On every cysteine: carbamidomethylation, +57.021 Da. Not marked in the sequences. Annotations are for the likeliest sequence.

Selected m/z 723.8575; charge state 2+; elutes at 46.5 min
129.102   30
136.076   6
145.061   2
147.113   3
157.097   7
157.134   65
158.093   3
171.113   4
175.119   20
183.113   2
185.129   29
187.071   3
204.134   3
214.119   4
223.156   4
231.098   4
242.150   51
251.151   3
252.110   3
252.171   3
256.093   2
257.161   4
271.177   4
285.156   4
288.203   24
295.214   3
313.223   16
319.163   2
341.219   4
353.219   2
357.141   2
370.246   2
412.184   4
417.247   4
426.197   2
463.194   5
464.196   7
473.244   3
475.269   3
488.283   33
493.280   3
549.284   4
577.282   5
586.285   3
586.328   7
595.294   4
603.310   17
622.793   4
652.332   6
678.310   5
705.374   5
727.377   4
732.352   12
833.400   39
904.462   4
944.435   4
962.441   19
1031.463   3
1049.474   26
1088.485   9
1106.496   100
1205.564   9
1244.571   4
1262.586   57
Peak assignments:
- internal-GV-CO, 129.10
- internal-GS, 145.06
- internal-GV, 157.10
- a2, 157.13
- y1-NH3, 158.09
- internal-IG, 171.11
- y1, 175.12
- b2, 185.13
- internal-DA, 187.07
- internal-GVG, 214.12
- internal-ET, 231.10
- b3, 242.15
- y2-NH3, 271.18
- y2, 288.20
- a4, 313.22
- b4, 341.22
- y3, 417.25
- y4, 488.28
- y5-NH3, 586.29
- y5, 603.31
- y12-H2O^2+, 622.79
- y6, 732.35
- y7, 833.40
- y8-H2O, 944.44
- y8, 962.44
- y9-H2O, 1031.46
- y9, 1049.47
- y10-H2O, 1088.49
- y10, 1106.50
- y11, 1205.56
- y12-H2O, 1244.57
- y12, 1262.59
Top candidate: AIGVGSETEDAELR - confident
Modified residues: none; Calculated monoisotopic mass: 1445.6998 Da; Precursor error: +0.4 ppm; Intensity explained: 84%; Species: Homo sapiens; Stretches of unproven order: A1-I2

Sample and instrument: The sample is from Homo sapiens. Recorded for this sample: clinical group: histologically normal; time: fetal; material: placenta; extract: basic reversed-phase peptide fractionation; method: basic reversed-phase fractionation, LTQ Orbitrap Elite; fraction: 04. Fragmentation was carried out by HCD.